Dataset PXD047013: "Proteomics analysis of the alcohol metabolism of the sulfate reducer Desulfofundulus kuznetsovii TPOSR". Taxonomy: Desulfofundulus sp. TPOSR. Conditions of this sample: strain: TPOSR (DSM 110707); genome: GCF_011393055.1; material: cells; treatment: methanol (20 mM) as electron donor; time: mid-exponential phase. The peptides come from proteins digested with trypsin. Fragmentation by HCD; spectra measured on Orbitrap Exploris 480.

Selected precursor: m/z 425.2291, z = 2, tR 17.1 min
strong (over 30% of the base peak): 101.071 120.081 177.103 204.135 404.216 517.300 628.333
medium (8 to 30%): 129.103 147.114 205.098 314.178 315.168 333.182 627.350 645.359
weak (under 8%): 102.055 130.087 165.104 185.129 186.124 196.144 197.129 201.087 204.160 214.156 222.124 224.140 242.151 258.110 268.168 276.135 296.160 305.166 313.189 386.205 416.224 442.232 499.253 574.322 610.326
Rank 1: GFQLAEGK (99%)
Modified residues: none
Molecular formula: C38H60N10O12
Explained intensity: 95%
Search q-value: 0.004
From protein: Fructose-1,6-bisphosphate aldolase/phosphatase (fbp, A0A1M6EZI1)
Position in protein: 294-301
Measured neutral mass: 848.444 Da
Cleavage: one end was not made by the enzyme
Order not shown by the fragments: G1-F2
Peak identities:
imm. Q	101.071
imm. E	102.055
imm. F	120.081
y1-H2O	129.103
y1-NH3	130.087
y1	147.114
a2	177.103
LA internal	185.129
y2-H2O	186.124
AE internal	201.087
y2	204.135
b2	205.098
QL-CO internal	214.156
QL internal	242.151
AEG internal	258.110
FQ internal	276.135
a3	305.166
QLA internal	313.189
y6-H2O^2	314.178
y3-H2O	315.168
y3	333.182
y4-H2O	386.205
y4	404.216
precursor-H2O^2	416.224
QLAE internal	442.232
y5	517.300
y6-H2O	627.350
y6-NH3	628.333
y6	645.359